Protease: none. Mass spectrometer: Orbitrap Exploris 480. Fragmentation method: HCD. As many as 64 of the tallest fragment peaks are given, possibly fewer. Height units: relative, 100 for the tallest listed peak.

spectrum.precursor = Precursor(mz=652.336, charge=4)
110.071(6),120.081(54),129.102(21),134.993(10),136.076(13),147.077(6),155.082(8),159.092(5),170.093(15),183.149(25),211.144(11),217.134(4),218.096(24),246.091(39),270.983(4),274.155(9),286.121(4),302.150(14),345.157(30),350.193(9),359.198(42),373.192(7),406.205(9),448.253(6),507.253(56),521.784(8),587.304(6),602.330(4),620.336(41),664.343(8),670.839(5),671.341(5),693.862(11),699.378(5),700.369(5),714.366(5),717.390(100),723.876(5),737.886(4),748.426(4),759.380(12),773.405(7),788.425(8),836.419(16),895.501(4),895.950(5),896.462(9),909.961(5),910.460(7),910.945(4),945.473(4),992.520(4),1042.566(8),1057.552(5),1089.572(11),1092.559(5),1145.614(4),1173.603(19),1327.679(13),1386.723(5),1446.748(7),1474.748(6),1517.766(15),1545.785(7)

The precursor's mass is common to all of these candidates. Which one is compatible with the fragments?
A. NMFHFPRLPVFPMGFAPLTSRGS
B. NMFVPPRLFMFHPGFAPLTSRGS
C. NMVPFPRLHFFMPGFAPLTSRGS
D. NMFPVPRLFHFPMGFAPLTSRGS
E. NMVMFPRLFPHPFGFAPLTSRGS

Candidate C: NMVPFPRLHFFMPGFAPLTSRGS. For the b and y ions, the match counts are 13 for A, 14 for B, 17 for C, 13 for D and 12 for E.

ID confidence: 0.99
Annotation: y4 = 406.205, y5 = 507.253, y6 = 620.336, y7 = 717.390, y7++ = 359.198, y8 = 788.425, y10 = 992.520, y11 = 1089.572, b2 = 246.091, b3 = 345.157, b11 = 1386.723, b11++ = 693.862, b12 = 1517.766, b12++ = 759.380, b14++ = 836.419, b15++ = 909.961, b16++ = 945.473, y3-NH3 = 302.150, y6-H2O = 602.330, y7-H2O = 699.378, y7-NH3 = 700.369, y7-H2O++ = 350.193, a2 = 218.096, int PG = 155.082, int PL-CO = 183.149, int PL = 211.144, int MPG = 286.121, int PFPRLH = 748.426, imm. H = 110.071, imm. F = 120.081, b15++ isotope = 910.460